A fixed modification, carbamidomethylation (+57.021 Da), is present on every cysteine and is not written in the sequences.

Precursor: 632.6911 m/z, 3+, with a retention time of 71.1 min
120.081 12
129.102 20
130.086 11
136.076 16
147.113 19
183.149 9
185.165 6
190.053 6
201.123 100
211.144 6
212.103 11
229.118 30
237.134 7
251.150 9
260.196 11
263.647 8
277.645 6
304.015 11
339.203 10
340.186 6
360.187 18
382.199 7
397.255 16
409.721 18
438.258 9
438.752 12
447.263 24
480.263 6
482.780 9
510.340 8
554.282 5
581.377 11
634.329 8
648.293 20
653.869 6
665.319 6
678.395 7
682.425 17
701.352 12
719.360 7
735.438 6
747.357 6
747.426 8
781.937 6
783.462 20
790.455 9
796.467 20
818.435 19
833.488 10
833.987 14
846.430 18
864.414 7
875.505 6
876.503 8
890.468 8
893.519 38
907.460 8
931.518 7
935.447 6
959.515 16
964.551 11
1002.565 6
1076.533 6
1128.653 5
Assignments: none made
Peptide candidates: none found

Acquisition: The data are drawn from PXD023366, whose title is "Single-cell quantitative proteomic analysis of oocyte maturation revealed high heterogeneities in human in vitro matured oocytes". The specimen is from Homo sapiens. Enzyme used for proteolysis: trypsin. Fragmentation: HCD; instrument: Q Exactive HF.